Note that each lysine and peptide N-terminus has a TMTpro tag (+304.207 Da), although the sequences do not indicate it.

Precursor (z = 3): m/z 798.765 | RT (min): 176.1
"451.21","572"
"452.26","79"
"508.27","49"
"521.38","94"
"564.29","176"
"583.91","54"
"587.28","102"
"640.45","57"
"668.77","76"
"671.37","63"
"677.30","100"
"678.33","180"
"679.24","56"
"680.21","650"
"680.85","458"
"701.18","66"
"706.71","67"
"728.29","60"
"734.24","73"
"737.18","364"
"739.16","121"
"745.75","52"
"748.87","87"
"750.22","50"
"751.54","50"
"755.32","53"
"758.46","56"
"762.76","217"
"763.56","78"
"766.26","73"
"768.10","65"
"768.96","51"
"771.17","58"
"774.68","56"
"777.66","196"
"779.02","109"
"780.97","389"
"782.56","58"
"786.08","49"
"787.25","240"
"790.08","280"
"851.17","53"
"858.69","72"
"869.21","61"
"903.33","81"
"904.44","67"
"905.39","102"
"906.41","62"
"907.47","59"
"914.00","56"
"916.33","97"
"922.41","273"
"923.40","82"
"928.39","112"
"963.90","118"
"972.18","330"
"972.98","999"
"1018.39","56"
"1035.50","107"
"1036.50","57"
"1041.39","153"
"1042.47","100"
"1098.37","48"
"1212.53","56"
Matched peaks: 972.98: b15^2, 680.21: b10^2, 451.21: y1, 737.18: b11^2, 922.41: y5, 678.33: y3, 564.29: y2, 1041.39: b7, 963.90: b15-18^2 or b15-17^2, 928.39: b6, 1035.50: y6, 587.28: b3, 905.39: y5-17, 1042.47: b7+i, 677.30: y9^2, 916.33: b14^2, 521.38: b7^2, 923.40: y5+i, 452.26: y1+i, 906.41: y5-17+i, 1036.50: y6+i, 1212.53: b9, 679.24: y3+i
Interpretation: PANPDEIGNFIDENLK - 99%
Calculated mass: 2393.2724 Da
Share of listed intensity explained: 52%
Protein match: Cadherin-1 (Cdh1, P09803)
Protein positions: 803-818
Taxon: Mus musculus

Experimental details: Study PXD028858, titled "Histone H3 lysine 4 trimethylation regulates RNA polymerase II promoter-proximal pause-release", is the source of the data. The sample derives from Mus musculus. Digest: trypsin. Instrument and fragmentation method: Orbitrap Fusion Lumos, CID. MS2 resolution: low (0.5 m/z tolerance).